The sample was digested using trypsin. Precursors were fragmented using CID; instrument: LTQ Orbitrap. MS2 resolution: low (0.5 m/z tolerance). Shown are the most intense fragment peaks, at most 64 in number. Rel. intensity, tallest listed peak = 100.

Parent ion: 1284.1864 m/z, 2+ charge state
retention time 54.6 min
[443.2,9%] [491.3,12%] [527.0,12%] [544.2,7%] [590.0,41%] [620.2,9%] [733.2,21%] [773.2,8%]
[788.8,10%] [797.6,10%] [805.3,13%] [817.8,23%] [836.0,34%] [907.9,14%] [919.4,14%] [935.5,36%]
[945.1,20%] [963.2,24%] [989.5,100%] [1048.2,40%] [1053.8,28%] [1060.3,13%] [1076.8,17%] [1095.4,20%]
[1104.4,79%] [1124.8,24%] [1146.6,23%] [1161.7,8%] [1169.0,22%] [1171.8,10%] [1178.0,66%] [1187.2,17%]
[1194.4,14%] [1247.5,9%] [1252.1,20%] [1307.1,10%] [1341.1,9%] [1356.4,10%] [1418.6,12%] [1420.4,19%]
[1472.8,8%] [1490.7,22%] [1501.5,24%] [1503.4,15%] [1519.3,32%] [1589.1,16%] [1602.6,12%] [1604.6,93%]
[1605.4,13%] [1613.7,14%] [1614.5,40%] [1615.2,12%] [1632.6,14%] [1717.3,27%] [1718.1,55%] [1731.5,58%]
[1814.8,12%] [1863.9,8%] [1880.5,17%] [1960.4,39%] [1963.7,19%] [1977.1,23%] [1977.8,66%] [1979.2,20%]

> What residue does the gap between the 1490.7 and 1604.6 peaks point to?
Gap: 113.9 | Match: asparagine (N) | Residue mass: 114.0

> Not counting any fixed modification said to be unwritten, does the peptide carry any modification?
Nope.

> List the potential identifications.
VLFTEPYLNNSQIIVTMADSAIK
Est. probability: 99%

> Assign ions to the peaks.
{"y(18)^2+": 989.5, "y(15)": 1604.6, "y(20)^2+": 1104.4, "y(18)": 1977.8, "y(21)^2+": 1178.0, "b(15)": 1731.5, "b(5)": 590.0, "y(10)": 1048.2, "b(14)-H2O": 1614.5, "y(8)": 836.0, "b(13)": 1519.3, "y(19)^2+": 1053.8, "b(13)-H2O": 1501.5, "b(8)": 963.2, "y(21)-H2O^2+": 1169.0, "y(14)": 1490.7, "y(20)-H2O^2+": 1095.4, "b(8)-H2O": 945.1, "b(17)": 1963.7, "y(17)": 1880.5, "b(14)": 1632.6, "b(9)-NH3": 1060.3, "y(15) 13C": 1605.4, "b(16)-H2O": 1814.8, "y(17)-NH3": 1863.9}

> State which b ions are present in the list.
b5, b8, b13, b14, b15 and b17.

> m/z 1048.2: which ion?
The identity of the m/z 1048.2 peak is y(10): the last 10 residues (IVTMADSAIK), charge 1+.